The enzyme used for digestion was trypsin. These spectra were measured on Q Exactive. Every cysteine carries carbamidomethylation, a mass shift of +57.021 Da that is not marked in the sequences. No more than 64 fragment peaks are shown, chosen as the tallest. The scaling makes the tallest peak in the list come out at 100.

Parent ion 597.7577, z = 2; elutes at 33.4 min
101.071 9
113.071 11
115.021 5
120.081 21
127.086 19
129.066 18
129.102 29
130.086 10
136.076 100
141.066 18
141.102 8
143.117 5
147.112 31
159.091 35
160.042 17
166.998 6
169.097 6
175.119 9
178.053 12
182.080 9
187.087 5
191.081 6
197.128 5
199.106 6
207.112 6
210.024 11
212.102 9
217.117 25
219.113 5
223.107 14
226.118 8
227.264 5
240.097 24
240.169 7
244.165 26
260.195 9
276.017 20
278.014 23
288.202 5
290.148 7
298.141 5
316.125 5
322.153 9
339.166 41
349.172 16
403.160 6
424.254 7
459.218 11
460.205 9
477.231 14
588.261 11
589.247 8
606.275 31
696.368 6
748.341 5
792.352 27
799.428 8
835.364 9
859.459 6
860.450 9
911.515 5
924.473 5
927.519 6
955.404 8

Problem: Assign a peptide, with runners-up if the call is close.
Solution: [-17.0265]-QQYWEQSDK, very strong

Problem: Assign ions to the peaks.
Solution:
y1: 147.112
y3: 349.172
y4: 477.231
y5: 606.275
y6: 792.352
y7: 955.404
b2: 240.097
b3: 403.160
b4: 589.247
y1-H2O: 129.102
y1-NH3: 130.086
y4-H2O: 459.218
y4-NH3: 460.205
y5-H2O: 588.261
a2: 212.102
imm Q: 101.071
imm Y: 136.076
imm W: 159.091

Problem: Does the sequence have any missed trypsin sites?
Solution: None were missed.

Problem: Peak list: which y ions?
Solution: y1, y3, y4, y5, y6 and y7.